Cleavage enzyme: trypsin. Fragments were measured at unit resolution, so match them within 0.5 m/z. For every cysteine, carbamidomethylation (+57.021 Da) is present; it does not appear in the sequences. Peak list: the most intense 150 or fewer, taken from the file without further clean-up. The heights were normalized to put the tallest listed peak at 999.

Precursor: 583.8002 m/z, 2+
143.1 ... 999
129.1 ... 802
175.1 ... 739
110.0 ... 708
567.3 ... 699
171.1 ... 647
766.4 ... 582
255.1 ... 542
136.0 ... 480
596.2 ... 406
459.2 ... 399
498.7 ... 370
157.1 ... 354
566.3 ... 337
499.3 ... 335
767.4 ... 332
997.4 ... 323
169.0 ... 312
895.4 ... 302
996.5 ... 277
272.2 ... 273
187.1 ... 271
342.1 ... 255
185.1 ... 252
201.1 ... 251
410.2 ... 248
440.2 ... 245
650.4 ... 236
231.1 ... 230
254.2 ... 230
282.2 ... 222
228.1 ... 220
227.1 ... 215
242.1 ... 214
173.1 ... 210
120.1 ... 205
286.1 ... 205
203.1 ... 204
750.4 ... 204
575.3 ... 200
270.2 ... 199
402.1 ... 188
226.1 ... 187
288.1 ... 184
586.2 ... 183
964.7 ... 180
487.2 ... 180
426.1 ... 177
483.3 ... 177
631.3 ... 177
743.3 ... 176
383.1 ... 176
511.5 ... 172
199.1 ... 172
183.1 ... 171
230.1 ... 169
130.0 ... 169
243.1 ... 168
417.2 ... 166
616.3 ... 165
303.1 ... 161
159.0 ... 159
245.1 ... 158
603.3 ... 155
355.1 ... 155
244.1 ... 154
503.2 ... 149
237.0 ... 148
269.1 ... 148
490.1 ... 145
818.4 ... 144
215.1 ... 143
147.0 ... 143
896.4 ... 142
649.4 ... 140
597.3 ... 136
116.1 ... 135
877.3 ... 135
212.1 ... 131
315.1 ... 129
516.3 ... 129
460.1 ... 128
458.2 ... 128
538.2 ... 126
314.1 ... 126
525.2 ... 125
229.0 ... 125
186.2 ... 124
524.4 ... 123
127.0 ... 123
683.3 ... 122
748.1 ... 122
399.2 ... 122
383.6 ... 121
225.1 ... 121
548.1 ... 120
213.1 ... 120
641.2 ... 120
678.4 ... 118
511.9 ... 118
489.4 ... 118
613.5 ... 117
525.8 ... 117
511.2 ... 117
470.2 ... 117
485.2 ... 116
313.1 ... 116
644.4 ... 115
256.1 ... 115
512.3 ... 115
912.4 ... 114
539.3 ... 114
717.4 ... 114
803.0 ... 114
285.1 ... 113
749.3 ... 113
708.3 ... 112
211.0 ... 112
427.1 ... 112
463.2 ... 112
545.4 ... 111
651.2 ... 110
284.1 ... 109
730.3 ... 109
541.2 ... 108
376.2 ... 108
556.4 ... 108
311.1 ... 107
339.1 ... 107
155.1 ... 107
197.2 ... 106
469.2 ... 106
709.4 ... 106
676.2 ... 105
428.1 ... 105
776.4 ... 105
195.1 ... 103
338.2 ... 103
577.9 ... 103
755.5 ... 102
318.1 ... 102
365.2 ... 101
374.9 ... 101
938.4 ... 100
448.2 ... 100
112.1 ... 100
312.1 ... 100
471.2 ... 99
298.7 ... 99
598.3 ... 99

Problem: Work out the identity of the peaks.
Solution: {"255.1": "y2 +HV", "402.1": "y3 +F", "459.2": "y4 +G", "596.2": "y5 +H", "709.4": "y6 +L", "766.4": "y7 +G", "895.4": "y8 +E", "996.5": "y9 +T", "498.7": "y9(2+)", "171.1": "b2 +GL", "272.2": "b3 +T", "458.2": "b5 +EG", "708.3": "b7 +LH", "912.4": "b9 +GF", "254.2": "b3-H2O", "383.1": "b4-H2O", "440.2": "b5-H2O", "143.1": "a2", "110.0": "imm. H", "120.1": "imm. F", "460.1": "y4 13C", "597.3": "y5 13C", "767.4": "y7 13C", "896.4": "y8 13C"}

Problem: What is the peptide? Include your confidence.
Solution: GLTEGLHGFHV (prob. 0.99)

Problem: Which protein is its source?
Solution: Superoxide dismutase [Cu-Zn] (SOD1, P00441), residues 38 to 48.

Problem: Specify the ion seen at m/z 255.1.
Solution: m/z: 255.1 | Ion: y2 | Description: the last 2 residues (HV), charge 1+